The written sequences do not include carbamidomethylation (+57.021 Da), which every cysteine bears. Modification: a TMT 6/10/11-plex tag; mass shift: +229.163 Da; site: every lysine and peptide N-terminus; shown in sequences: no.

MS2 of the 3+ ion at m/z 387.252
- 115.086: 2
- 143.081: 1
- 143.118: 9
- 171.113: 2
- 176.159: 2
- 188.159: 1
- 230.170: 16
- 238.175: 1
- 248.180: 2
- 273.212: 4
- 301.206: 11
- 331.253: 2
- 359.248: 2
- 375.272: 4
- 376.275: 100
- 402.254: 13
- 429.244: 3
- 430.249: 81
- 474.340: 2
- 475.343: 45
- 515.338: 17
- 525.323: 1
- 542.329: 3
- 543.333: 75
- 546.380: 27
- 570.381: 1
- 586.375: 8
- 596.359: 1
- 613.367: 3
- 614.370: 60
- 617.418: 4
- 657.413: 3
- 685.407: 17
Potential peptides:
* AELAAVK [99%]
Mods: only the fixed ones | Protein match: peptidylprolyl isomerase (CTHT_0046150, G0S9J9) | Location: 356-362 | Protein's organism: Chaetomium thermophilum | Neutral mass: 1158.734 Da
Interpreted peaks: 376.275 y1; 475.343 y2; 238.175 y2²⁺; 546.380 y3; 617.418 y4; 301.206 b1; 430.249 b2; 543.333 b3; 614.370 b4; 685.407 b5; 359.248 y1-NH3; 525.323 b3-H2O; 596.359 b4-H2O; 273.212 a1; 402.254 a2; 515.338 a3; 586.375 a4; 657.413 a5; 115.086 internal AA-CO; 143.081 internal AA; 143.118 internal AV-CO; 171.113 internal AV; 230.170 tag ion

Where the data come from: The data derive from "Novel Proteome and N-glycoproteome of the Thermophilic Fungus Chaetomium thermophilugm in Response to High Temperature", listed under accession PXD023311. The analysed material came from Thermochaetoides thermophila. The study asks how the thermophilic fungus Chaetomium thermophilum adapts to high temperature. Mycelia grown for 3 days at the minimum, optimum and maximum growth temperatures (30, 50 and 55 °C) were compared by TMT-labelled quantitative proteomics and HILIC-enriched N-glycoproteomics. The sample: strain: CGMCC 3.17990; material: mycelium; medium: CCM medium; time: 3 days growth; temperature: 30, 50 and 55 °C mixed in one TMT set; fraction: 5. Digestion of the proteins employed trypsin. The peptide ions were fragmented by HCD; the mass spectrometer was Q Exactive Plus.